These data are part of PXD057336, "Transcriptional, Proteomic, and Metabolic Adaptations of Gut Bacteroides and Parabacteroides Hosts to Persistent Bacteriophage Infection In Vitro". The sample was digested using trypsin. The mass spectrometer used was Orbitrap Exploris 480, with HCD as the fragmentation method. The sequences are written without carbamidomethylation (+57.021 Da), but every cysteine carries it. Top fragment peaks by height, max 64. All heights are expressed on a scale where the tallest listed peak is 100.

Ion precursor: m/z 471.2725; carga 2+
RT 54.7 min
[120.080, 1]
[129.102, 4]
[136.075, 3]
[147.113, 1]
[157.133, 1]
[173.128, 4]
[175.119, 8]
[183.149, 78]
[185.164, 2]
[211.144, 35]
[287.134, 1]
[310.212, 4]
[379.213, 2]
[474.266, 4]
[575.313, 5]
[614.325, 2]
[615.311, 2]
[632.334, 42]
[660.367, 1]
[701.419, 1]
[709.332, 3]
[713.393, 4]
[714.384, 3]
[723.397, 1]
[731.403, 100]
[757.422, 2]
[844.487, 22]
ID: PIVGTGIER (confidence 99%)
PTMs: none
Calculated mass: 940.5342 Da
Precursor mass error: -4.0 ppm
Backbone bonds with an ion: 6 of 8
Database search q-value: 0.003
Measured neutral mass: 940.530 Da
Cleavage: one end was not made by the enzyme
Assigned peaks: 175.119 -> y(1), 474.266 -> y(4), 575.313 -> y(5), 632.334 -> y(6), 731.403 -> y(7), 844.487 -> y(8), 211.144 -> b(2), 310.212 -> b(3), 287.134 -> y(2)-NH3, 614.325 -> y(6)-H2O, 615.311 -> y(6)-NH3, 713.393 -> y(7)-H2O, 183.149 -> a(2)